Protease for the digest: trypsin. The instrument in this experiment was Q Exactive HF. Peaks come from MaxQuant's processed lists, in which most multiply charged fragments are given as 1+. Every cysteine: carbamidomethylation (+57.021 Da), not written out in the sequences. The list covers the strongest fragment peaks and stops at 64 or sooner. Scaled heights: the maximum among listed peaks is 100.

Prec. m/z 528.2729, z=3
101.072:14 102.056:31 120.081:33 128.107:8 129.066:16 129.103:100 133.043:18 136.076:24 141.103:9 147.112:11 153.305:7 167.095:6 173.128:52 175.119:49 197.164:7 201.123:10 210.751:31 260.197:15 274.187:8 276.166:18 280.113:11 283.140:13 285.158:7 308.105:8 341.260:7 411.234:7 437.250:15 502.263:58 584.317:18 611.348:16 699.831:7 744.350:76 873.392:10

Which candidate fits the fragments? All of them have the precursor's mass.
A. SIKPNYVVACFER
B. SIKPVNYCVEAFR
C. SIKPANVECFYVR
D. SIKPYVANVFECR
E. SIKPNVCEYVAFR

SIKPANVECFYVR, labeled C.

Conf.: confident
Assigned peaks:
y5+ 744.350
a2+ 173.128
y1+ 175.119
Imm-F 120.081
Imm-E 102.056
Imm-Y 136.076
y4+ 584.317
Imm-C(cam) 133.043
b6+ 611.348
y3+ 437.250
int PAN 283.140
int CF-CO 280.113
b2+ 201.123
y6+ 873.392
y2+ 274.187
int CF 308.105
int KPAN 411.234
int ANV 285.158